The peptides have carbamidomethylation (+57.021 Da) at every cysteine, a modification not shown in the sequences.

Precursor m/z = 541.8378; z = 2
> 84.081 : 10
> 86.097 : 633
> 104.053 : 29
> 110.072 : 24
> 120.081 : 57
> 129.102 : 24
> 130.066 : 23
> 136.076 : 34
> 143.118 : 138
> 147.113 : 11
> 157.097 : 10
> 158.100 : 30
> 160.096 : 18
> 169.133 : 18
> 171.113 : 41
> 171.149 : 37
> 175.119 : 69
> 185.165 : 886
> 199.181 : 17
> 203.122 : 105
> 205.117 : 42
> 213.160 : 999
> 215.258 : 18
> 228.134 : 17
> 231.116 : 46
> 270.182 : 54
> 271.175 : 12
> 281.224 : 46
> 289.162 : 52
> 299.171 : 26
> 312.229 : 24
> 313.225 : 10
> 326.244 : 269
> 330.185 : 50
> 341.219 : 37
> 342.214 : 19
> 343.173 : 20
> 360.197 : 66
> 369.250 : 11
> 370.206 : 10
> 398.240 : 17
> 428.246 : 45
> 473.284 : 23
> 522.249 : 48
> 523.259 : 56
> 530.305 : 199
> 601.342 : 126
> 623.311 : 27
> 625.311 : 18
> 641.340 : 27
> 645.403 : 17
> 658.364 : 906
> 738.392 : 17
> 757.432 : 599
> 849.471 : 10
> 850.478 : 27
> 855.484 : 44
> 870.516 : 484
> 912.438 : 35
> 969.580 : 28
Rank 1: VLGLVLAGGAGR [more likely than not, 80%]; alternatively VLGLVALGGAGR [less likely, 5%]
Two adjacent residues could be the other way round.
Observed mass: 1081.661 Da
Fragment matches, taking the likeliest candidate: 213.160 b2+ | 185.165 a2+ | 86.097 Imm-L/I | 870.516 y10+ | 326.244 int. LVL | 143.118 int. LG-CO | 601.342 y7+ | 175.119 y1+ | 360.197 y4+ | 270.182 b3+ | 171.113 int. LG | 341.219 int. VLAG | 299.171 int. LAGG | 343.173 y4-NH3+

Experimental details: The biological source of the sample is Frankia alni ACN14a. The sample: strain: ACN14a. Protein cleavage by trypsin. Source instrument: Q Exactive.